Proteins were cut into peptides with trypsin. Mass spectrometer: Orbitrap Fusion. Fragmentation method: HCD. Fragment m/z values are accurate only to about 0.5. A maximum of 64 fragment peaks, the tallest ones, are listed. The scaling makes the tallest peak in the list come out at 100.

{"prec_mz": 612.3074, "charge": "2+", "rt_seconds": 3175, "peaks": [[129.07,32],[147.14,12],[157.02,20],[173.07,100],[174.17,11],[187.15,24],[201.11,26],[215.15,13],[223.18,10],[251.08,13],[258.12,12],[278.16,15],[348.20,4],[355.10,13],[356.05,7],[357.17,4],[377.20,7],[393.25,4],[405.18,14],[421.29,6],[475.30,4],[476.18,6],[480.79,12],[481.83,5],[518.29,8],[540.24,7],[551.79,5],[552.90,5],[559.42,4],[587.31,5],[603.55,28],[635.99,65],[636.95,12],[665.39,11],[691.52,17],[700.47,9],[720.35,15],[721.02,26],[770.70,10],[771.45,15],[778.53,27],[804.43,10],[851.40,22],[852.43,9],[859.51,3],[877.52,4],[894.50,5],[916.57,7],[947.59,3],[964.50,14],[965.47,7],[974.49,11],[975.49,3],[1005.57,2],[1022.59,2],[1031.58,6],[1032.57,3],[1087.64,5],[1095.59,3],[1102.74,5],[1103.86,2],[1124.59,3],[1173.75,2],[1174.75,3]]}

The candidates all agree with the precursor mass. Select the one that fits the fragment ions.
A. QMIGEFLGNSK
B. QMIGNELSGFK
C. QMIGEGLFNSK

Select A (QMIGEFLGNSK). Matching b and y ions: 9 for A, 5 for B and 7 for C.

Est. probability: 99%
Marked peaks: 129.07 = y1-18, 603.55 = precursor-18^2+, 851.40 = y8, 405.18 = y4, 964.50 = y9, 355.10 = b3-18, 147.14 = y1, 665.39 = y6, 852.43 = y8 isotope, 518.29 = y5, 965.47 = y9 isotope, 348.20 = y3, 859.51 = b8-17, 1095.59 = y10